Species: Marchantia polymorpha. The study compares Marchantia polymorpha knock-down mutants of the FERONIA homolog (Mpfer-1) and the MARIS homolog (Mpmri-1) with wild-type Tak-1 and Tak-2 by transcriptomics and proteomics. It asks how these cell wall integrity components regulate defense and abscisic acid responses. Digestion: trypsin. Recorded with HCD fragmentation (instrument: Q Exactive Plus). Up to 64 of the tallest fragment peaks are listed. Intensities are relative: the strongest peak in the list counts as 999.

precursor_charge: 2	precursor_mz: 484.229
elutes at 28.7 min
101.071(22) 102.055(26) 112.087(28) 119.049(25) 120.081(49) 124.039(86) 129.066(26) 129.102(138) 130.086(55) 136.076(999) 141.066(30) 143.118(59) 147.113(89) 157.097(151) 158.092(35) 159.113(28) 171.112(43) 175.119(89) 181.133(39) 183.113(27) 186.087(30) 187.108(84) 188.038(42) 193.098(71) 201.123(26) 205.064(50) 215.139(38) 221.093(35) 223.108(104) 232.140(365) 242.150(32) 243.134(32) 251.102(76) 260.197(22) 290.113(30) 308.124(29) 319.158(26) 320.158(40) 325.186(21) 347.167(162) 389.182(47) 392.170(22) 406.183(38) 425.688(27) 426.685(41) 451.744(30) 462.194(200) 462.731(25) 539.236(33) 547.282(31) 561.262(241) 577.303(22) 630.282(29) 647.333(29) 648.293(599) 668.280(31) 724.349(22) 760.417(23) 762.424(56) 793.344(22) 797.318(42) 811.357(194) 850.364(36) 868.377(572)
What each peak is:
136.076: imm. Y
648.293: y6+
868.377: y8+
232.140: y2+
561.262: y5+
462.194: y4+
811.357: y7+
347.167: y3+
157.097: b2+
129.102: a2+
223.108: int. YS-CO
175.119: y1+
187.108: int. SV
251.102: int. YS
193.098: int. GY-CO
389.182: b4-H2O+
320.158: b3+
406.183: y7++
850.364: y8-H2O+
158.092: y1-NH3+
221.093: int. GY
290.113: int. GYS-H2O
308.124: int. GYS
630.282: y6-H2O+
112.087: imm. R-NH3
159.113: int. SV-CO
425.688: y8-H2O++
Best candidate: VGYSVDDGR
Confidence: 0.99
Molecular formula: C40H62N12O16
Monoisotopic mass: 966.4407 Da
Explained intensity: 77%
Backbone bonds with an ion: 8 of 8
Neutral mass: 966.443 Da